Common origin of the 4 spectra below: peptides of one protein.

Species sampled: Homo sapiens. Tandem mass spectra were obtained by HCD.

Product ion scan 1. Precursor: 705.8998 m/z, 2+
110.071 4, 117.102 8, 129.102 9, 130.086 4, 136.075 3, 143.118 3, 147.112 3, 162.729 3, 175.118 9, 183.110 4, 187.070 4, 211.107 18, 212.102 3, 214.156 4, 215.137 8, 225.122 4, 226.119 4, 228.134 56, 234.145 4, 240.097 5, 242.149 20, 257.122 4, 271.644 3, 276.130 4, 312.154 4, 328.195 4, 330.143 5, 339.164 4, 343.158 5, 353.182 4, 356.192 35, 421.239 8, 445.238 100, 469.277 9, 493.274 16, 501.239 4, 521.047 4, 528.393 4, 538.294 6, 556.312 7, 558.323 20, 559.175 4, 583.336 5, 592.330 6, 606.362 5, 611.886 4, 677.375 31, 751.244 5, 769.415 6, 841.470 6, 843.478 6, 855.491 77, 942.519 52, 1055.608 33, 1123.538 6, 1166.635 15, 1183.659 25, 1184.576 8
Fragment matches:
  129.102 y1-H2O
  130.086 y1-NH3
  147.112 y1
  211.107 b2-NH3
  212.102 internal-PN
  214.156 internal-QL-CO
  228.134 b2
  234.145 y2
  242.149 internal-QL
  257.122 internal-QQ
  328.195 a3
  339.164 b3-NH3
  356.192 b3
  445.238 y4
  469.277 b4
  538.294 b5-H2O
  556.312 b5
  558.323 y5
  583.336 y11-H2O 2+
  592.330 y11 2+
  855.491 y8
  942.519 y9
  1055.608 y10
  1166.635 y11-NH3
  1183.659 y11
Sequences that fit:
* VQQLSPSLLPNSK	99%

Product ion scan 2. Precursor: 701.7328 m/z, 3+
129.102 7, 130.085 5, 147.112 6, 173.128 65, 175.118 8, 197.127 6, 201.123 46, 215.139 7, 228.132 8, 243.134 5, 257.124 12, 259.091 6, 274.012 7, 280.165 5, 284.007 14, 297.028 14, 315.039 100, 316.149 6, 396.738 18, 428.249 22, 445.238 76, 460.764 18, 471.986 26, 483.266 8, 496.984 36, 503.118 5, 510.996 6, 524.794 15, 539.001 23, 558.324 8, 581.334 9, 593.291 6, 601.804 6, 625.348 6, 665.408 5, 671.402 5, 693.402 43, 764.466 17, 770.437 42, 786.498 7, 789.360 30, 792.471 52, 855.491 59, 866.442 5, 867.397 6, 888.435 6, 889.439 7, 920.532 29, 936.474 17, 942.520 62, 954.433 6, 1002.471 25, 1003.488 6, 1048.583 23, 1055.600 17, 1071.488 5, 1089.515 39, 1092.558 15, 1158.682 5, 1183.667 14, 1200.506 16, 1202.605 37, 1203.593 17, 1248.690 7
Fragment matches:
  129.102 y1-H2O
  130.085 y1-NH3
  147.112 y1
  396.738 b8 2+
  428.249 y8 2+
  445.238 y4
  460.764 b9 2+
  483.266 b5
  524.794 b10 2+
  558.324 y5
  581.334 b11 2+
  665.408 a7
  671.402 y6
  693.402 b7
  792.471 b8
  855.491 y8
  920.532 b9
  942.520 y9
  1048.583 b10
  1055.600 y10
  1183.667 y11
  1248.690 b12
Sequences that fit:
* ASRPAPLVQQLSPSLLPNSK	99%

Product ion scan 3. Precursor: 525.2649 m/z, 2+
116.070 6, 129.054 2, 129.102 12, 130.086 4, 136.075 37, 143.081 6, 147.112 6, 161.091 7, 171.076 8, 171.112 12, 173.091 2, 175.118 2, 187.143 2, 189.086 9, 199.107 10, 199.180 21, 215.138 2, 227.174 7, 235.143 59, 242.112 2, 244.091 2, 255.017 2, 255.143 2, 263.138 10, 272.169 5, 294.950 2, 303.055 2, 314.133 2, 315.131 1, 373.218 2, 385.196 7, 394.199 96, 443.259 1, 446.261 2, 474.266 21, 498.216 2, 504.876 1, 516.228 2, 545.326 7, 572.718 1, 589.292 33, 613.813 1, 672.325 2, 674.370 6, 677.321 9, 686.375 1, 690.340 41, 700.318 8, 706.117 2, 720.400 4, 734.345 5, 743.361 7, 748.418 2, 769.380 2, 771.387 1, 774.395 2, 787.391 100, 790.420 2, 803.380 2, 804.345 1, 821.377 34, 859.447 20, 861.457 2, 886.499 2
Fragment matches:
  136.075 immonium Y
  171.112 internal-PT-CO
  175.118 y1
  199.107 internal-PT
  235.143 a2
  255.143 y2-NH3
  263.138 b2
  272.169 y2
  314.133 internal-PTD
  373.218 y3
  385.196 y7-H2O 2+
  394.199 y7 2+
  474.266 y4
  516.228 internal-PTDTT
  589.292 y5
  672.325 y6-H2O
  690.340 y6
  769.380 y7-H2O
  787.391 y7
Sequences that fit:
* YVPTDTTPR	99%

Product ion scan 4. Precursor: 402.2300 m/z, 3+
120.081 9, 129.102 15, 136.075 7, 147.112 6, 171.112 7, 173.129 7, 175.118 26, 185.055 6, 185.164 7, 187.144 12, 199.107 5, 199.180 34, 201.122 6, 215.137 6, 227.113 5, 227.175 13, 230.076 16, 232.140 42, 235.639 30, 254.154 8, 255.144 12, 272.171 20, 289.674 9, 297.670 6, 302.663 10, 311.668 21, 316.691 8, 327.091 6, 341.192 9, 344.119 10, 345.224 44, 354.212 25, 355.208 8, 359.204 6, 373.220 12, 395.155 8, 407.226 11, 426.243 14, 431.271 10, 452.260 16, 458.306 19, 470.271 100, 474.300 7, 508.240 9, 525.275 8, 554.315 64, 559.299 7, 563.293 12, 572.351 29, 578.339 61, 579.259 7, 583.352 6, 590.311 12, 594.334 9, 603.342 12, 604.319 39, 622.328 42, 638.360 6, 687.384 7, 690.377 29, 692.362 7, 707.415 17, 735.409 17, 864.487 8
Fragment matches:
  171.112 internal-PT-CO
  173.129 internal-SL-CO
  175.118 y1
  199.107 internal-PT
  201.122 internal-SL
  235.639 y4 2+
  255.144 y2-NH3
  272.171 y2
  302.663 b6-H2O 2+
  311.668 b6 2+
  341.192 b3
  355.208 y3-H2O
  359.204 b7-H2O 2+
  373.220 y3
  452.260 y4-H2O
  470.271 y4
  554.315 y10 2+
  583.352 y5
  594.334 a6
  604.319 b6-H2O
  622.328 b6
  707.415 a7
  735.409 b7
  864.487 y8
Sequences that fit:
* PSRPPSLPTPR	99%

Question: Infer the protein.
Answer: ATPase MORC2 (MORC2, Q9Y6X9).

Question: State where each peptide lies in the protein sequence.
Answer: PSRPPSLPTPR (626-636), ASRPAPLVQQLSPSLLPNSK (685-704), VQQLSPSLLPNSK (692-704), YVPTDTTPR (830-838).

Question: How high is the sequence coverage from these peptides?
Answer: 4% coverage, from 40 of 1032 residues.